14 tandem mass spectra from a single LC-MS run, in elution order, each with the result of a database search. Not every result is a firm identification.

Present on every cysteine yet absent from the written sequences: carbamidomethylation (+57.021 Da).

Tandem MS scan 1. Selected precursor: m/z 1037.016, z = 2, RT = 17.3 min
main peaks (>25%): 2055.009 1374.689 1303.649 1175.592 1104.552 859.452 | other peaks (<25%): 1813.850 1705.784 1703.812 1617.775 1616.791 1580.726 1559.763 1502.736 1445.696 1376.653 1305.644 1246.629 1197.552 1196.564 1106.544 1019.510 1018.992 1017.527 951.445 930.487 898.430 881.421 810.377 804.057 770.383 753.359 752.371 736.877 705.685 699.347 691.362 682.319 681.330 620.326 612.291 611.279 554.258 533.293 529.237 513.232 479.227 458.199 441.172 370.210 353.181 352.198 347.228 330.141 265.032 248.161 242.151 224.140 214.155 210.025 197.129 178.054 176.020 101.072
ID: none found

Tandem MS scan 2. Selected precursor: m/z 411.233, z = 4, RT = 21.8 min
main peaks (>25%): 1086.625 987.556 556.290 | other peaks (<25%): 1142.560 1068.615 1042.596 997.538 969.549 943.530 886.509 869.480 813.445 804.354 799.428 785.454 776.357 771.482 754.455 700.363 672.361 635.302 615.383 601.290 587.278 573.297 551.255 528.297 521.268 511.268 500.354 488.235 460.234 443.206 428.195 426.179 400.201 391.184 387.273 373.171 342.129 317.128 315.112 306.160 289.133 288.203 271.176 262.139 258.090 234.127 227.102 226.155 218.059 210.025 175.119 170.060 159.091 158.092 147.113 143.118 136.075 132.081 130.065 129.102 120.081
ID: KPCGIVTDRDIVLR - very high, 99%
Identified fragments: y1 175.12 | y2 288.20 | y3 387.27 | y4 500.35 | y5 615.38 | y6 771.48 | y7 886.51 | y8 987.56 | y9 1086.63 | b2 226.16 | b4 443.21 | b5 556.29 | b10 1142.56 | y1-17 158.09 | y2-17 271.18 | y6-17 754.46 | y7-17 869.48 | y8-18 969.55 | y9-18 1068.62 | b4-17 426.18 | a5 528.30 | int(CG) 218.06 | int(PC) 258.09 | int(PCG) 315.11 | int(PCGI) 428.20

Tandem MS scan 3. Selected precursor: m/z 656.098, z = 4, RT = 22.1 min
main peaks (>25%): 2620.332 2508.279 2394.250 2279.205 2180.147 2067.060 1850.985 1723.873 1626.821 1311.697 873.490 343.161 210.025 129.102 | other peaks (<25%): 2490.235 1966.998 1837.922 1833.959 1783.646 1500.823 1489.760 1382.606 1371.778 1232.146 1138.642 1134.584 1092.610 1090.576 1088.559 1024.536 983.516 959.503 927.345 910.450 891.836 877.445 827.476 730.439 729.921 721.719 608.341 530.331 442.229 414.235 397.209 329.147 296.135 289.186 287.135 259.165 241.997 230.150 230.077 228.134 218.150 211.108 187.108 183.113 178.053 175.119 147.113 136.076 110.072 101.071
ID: TGHYTPIPTGHSPLKRPLDDYVR selected as M+1 - moderate, 80%
Identified fragments: y1 175.12 | y7 877.45 | y11 1371.78 | y12(2+) 729.92 | y16 1850.99 | b3 296.14 | b6(2+) 329.15 | y16-17 1833.96 | immonium H 110.07 | immonium Y 136.08

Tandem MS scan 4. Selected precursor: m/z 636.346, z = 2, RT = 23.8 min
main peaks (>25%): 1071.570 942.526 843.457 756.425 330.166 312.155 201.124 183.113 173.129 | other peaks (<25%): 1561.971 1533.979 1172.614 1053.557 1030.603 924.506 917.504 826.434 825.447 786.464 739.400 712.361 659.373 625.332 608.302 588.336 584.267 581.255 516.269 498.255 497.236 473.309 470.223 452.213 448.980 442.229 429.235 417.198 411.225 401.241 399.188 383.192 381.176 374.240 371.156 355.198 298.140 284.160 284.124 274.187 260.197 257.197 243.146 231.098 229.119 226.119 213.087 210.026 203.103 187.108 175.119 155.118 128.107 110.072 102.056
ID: VTEVSPADVNKL - very high, 99%
Identified fragments: y2 260.20 | y3 374.24 | y4 473.31 | y5 588.34 | y6 659.37 | y7 756.43 | y8 843.46 | y9 942.53 | y10 1071.57 | y11 1172.61 | b2 201.12 | b3 330.17 | b4 429.24 | b5 516.27 | y7-17 739.40 | y8-18 825.45 | y8-17 826.43 | y10-18 1053.56 | b2-18 183.11 | b3-18 312.16 | b4-18 411.23 | b5-18 498.26 | a2 173.13 | a4 401.24 | int(VS) 187.11 | int(TE-28) 203.10 | int(TE-18) 213.09 | int(EV) 229.12 | int(TE) 231.10 | int(NK) 243.15 | int(PAD) 284.12 | int(VSP) 284.16 | int(VSPA) 355.20 | int(SPAD) 371.16 | int(PADV) 383.19 | int(TEVS) 417.20 | int(PADVN) 497.24 | int(PADVNK) 625.33 | immonium E 102.06

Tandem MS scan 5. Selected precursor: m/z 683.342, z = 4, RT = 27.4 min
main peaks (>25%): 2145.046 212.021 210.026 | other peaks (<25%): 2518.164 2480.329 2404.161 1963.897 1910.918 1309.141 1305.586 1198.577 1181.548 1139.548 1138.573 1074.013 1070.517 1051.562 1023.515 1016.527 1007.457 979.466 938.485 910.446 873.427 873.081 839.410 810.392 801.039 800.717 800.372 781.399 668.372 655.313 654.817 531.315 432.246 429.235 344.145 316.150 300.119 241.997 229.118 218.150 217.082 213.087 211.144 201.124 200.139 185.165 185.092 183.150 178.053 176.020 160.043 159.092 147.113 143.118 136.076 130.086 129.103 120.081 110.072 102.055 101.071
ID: LPDSATPHDVTFHIQGDMVHVVDAK selected as M+1 - high, 90%
Identified fragments: y1 147.11 | y2 218.15 | y4 432.25 | y5 531.32 | y6 668.37 | y10 1070.52 | y11 1198.58 | y17 1910.92 | y19 2145.05 | y22 2404.16 | y24(4+) 654.82 | b2 211.14 | y1-18 129.10 | y1-17 130.09 | y2-18 200.14 | y2-17 201.12 | y3-17 316.15 | y11-17 1181.55 | a2 183.15 | prec(3+) 910.45 | int(PDS) 300.12 | immonium Q 101.07 | immonium H 110.07 | immonium F 120.08

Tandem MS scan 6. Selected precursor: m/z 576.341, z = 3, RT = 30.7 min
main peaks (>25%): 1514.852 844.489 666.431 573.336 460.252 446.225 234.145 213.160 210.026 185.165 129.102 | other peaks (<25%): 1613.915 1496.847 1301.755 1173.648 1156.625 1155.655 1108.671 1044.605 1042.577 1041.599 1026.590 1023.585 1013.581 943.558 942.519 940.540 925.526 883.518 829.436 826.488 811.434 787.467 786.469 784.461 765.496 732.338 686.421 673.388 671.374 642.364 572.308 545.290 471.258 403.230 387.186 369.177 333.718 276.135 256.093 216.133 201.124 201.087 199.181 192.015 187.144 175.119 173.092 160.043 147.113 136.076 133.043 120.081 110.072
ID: unknown

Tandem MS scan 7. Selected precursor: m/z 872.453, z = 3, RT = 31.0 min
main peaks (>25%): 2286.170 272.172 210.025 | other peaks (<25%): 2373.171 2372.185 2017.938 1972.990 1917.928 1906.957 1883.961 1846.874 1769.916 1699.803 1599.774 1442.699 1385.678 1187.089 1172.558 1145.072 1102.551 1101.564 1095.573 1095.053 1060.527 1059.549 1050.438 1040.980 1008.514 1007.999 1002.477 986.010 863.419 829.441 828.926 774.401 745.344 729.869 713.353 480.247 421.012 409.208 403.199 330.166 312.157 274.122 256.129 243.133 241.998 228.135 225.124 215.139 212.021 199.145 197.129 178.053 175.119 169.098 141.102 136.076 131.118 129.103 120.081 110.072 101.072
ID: Q[Deamidated]LSPAFSNITIQNVVEKEQTDPR - moderate, 75%; QLSPAFSNITIQNVVEKEQTDPR selected as M+1 - very low, 15%
Identified fragments under the best match: y1 175.12 | y2 272.17 | y6 745.34 | y8 1002.48 | y9 1101.56 | y12 1442.70 | y14(2+) 828.93 | y15 1769.92 | y16 1883.96 | y17(2+) 986.01 | y18(2+) 1059.55 | y19(2+) 1095.05 | y20 2286.17 | y21 2373.17 | y21(2+) 1187.09 | b2 243.13 | b3 330.17 | b10 1060.53 | y12-17(2+) 713.35 | b2-18 225.12 | b3-18 312.16 | b4-18 409.21 | b5-18 480.25 | a2 215.14 | int(PA-28) 141.10 | int(PA) 169.10 | int(VV) 199.15 | int(NI) 228.14 | int(SPA) 256.13 | int(SPAF) 403.20 | immonium Q 101.07 | immonium F 120.08

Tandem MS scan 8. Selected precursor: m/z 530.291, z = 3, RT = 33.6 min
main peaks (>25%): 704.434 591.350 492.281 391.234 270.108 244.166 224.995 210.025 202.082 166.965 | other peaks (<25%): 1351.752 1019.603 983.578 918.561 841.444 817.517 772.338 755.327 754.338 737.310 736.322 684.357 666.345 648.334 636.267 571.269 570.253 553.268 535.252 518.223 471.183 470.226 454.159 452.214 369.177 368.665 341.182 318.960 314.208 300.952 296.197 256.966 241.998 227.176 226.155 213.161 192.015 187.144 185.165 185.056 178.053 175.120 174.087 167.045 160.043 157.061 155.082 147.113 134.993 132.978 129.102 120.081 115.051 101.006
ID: SNPGDVTTILVTFPK - moderate, 75%
Identified fragments: y1 147.11 | y2 244.17 | y3 391.23 | y4 492.28 | y5 591.35 | y6 704.43 | y7 817.52 | y8 918.56 | b2 202.08 | b5 471.18 | b6 570.25 | y1-18 129.10 | y2-18 226.16 | b2-17 185.06 | b5-17 454.16 | b8-18 754.34 | b8-17 755.33 | a2 174.09 | int(PG) 155.08 | int(LV-28) 185.17 | int(LV) 213.16 | int(IL) 227.18 | int(PGD) 270.11 | int(LVT-18) 296.20 | int(LVT) 314.21 | int(PGDV) 369.18 | int(PGDVT) 470.23 | int(PGDVTT) 571.27 | immonium F 120.08

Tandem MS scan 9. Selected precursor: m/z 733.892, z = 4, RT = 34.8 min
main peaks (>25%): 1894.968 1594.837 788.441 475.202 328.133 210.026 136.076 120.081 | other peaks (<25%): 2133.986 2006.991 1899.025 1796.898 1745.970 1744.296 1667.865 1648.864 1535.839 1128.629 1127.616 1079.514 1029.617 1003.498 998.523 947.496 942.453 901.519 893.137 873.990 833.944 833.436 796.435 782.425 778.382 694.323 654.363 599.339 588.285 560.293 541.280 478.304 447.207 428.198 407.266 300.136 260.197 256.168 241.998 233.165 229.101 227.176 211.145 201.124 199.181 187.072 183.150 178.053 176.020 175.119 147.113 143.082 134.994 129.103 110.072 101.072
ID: AAIPLGCILQPMAPSDEHKIPVVNFGR selected as M+2 - high, 90%
Identified fragments: y1 175.12 | y7 788.44 | y8 901.52 | y9 1029.62 | y14 1594.84 | y15(2+) 833.44 | y16 1796.90 | y17(2+) 947.50 | b2 143.08 | b3 256.17 | b8 796.44 | y15-17 1648.86 | b18-18(2+) 942.45 | int(PMA) 300.14 | int(PLGC) 428.20 | int(PLGCI) 541.28 | int(PLGCIL) 654.36 | immonium Q 101.07 | immonium H 110.07 | immonium F 120.08 | y15(2+) isotope 833.94

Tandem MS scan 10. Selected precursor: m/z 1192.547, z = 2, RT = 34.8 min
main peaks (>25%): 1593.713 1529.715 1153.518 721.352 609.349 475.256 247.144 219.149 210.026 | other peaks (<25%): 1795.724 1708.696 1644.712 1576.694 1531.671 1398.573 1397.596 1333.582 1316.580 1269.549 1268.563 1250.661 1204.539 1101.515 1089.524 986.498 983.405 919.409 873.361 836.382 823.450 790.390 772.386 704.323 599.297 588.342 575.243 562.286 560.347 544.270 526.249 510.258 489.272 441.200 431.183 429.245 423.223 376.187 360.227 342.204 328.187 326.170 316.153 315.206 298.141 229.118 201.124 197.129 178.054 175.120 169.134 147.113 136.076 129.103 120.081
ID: FVLDLSDPVEDGIM[Oxidation]DPNSFEK selected as M+1 - high, 90%
Identified fragments: y1 147.11 | y3 423.22 | y4 510.26 | y6 721.35 | y7 836.38 | y8 983.41 | y10 1153.52 | y11 1268.56 | y12 1397.60 | y14 1593.71 | b2 247.14 | b3 360.23 | b4 475.26 | b5 588.34 | b7 790.39 | y1-18 129.10 | y6-17 704.32 | y10-64 1089.52 | y14-17 1576.69 | b7-18 772.39 | b14-18 1529.72 | a2 219.15 | a5 560.35 | int(PV-28) 169.13 | int(PV) 197.13 | int(LS) 201.12 | int(LD) 229.12 | int(DLS-18) 298.14 | int(DLS) 316.15 | int(PVE) 326.17 | int(VLD) 328.19 | int(LDL) 342.20 | int(DPVE) 441.20 | int(PNSFE) 575.24 | immonium F 120.08

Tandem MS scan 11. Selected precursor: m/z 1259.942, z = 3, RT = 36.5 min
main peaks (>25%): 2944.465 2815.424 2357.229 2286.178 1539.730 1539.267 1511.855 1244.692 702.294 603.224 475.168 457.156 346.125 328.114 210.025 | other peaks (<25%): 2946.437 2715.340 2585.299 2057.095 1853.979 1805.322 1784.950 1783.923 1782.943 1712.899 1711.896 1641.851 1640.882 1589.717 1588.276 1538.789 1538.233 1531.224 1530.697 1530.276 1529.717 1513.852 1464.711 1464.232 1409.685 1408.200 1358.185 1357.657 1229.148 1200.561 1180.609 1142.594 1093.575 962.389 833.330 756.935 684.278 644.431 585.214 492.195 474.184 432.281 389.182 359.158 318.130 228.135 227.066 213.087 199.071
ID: SDTEQVM[Oxidation]ETEEVATETTPAAEPAVPEKMDVLTALK selected as M+1 - low, 60%
Identified fragments: y4 432.28 | y6 644.43 | y11 1244.69 | y14 1511.86 | y15 1640.88 | y17 1782.94

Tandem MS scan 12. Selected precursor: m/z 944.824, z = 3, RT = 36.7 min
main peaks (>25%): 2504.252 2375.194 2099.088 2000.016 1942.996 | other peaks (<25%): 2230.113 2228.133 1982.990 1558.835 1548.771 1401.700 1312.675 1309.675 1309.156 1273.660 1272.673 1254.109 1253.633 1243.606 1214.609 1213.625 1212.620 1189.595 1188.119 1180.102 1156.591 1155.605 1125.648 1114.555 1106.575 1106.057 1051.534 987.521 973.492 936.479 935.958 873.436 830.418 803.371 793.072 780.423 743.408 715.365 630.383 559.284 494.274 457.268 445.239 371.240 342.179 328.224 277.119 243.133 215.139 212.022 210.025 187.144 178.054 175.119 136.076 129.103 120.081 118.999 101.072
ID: TLLEFEVGPATDKTNLDELDRWLR selected as M+1 - very high, 99%
Identified fragments: y1 175.12 | y4 630.38 | y7 987.52 | y7(2+) 494.27 | y12 1558.84 | y16 1943.00 | y17 2000.02 | y18 2099.09 | y19 2228.13 | y19(2+) 1114.56 | y20 2375.19 | y20(2+) 1188.12 | y21 2504.25 | y22(2+) 1309.16 | b2 215.14 | b3 328.22 | b4 457.27 | y10-17 1312.68 | y17-17 1982.99 | y19-17(2+) 1106.06 | y21-18(2+) 1243.61 | b6-18 715.37 | a2 187.14 | int(LE) 243.13 | int(EF) 277.12 | immonium F 120.08

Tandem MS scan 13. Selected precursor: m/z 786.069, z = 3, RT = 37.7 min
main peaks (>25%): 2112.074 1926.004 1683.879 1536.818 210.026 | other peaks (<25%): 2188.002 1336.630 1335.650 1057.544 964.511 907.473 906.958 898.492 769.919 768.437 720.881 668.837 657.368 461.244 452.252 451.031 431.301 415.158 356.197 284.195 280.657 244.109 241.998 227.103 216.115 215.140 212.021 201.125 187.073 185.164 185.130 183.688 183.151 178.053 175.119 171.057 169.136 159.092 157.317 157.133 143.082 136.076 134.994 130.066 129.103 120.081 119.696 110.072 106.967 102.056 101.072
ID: unknown

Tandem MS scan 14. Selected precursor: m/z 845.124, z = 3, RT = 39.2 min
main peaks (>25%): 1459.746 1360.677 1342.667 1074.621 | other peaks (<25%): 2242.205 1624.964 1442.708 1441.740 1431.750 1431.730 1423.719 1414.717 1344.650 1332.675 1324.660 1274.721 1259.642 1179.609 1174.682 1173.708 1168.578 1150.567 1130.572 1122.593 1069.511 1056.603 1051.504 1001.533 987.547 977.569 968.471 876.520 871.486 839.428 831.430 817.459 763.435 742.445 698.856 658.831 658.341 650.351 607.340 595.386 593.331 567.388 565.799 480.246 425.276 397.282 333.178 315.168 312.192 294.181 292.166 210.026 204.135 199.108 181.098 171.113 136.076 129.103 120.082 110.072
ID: no reliable match

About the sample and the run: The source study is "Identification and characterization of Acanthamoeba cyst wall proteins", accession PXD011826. Sample source (organism): Acanthamoeba castellanii str. Neff. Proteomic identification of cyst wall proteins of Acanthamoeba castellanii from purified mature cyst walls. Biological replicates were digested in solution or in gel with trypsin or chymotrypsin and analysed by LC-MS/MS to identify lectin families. Conditions of this sample: strain: Neff; material: purified mature cyst walls. enzyme=trypsin.